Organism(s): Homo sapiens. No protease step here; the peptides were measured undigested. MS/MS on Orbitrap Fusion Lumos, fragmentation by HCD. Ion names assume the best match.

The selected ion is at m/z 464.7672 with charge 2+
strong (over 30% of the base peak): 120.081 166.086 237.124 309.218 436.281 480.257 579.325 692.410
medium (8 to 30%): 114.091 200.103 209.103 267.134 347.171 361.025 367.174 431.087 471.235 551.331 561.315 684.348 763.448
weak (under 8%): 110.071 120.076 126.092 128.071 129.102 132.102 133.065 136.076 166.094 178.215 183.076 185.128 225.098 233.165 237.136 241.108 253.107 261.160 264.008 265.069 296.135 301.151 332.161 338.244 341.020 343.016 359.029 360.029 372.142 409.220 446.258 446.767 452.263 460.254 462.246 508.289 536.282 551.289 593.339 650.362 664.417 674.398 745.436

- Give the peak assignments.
  imm H at 110.07; imm F at 120.08; y1 at 166.09; AL internal at 185.13; b2 at 209.10; HS internal at 225.10; y2 at 237.12; b3 at 296.14; b4 at 367.17; HSAL internal at 409.22; a5 at 452.26; b5-H2O at 462.25; b5 at 480.26; a6 at 551.33; b6-H2O at 561.32; b6 at 579.33; a7 at 664.42; b7-H2O at 674.40; b7 at 692.41; b8-H2O at 745.44; b8 at 763.45

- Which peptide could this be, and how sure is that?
  AHSALVLAF (confidence 0.99)

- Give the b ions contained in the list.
  b2, b3, b4, b5, b6, b7 and b8.

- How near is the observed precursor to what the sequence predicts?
  +2.2 ppm, based on a calculated m/z of 464.7662.

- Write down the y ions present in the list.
  y1 and y2.

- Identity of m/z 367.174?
  The m/z 367.174 peak is b4, meaning the first 4 residues (AHSA), charge 1+.